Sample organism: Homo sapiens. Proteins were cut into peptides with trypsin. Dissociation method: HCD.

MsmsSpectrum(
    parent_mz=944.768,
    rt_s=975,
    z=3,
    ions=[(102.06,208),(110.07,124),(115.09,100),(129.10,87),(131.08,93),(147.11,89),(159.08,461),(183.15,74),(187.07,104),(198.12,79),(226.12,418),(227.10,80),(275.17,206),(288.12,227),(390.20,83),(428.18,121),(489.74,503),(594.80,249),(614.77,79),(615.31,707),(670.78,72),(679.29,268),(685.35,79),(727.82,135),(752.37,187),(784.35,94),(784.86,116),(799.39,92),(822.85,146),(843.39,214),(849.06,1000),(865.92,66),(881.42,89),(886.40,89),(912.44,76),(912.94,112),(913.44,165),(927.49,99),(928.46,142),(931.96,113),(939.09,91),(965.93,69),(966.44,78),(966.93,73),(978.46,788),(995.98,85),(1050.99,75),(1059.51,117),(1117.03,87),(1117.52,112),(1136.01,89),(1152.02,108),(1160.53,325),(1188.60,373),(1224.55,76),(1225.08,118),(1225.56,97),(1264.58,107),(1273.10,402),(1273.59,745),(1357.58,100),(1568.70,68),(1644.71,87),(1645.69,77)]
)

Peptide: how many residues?
It has 25 residues.

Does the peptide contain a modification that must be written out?
No, there is none to report.

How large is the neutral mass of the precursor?
The m/z less the proton mass (1.00728), all multiplied by 3, is 2831.282 Da.

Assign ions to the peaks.
147.11 y1, 275.17 y3, 390.20 y4, 615.31 y6, 752.37 y7, 978.46 y9, 489.74 y9²⁺, 1188.60 y11, 594.80 y11²⁺, 865.92 y15²⁺, 1059.51 y18²⁺, 1117.03 y19²⁺, 1160.53 y20²⁺, 1273.10 y22²⁺, 849.06 y22³⁺, 159.08 b2, 288.12 b3, 1644.71 b14, 822.85 b14²⁺, 129.10 y1-H2O, 1050.99 y18-NH3²⁺, 1152.02 y20-NH3²⁺, 1264.58 y22-NH3²⁺, 131.08 a2, 939.09 precursor-NH3³⁺, 187.07 int GE, 198.12 int PQ-CO, 226.12 int PQ, 227.10 int EP, 428.18 int PQSD, 102.06 imm E, 110.07 imm H, 1273.59 y22²⁺ M+1

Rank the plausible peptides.
TGEPQSDQQMRQEEPLPEHPQDGAK (prob. 0.99)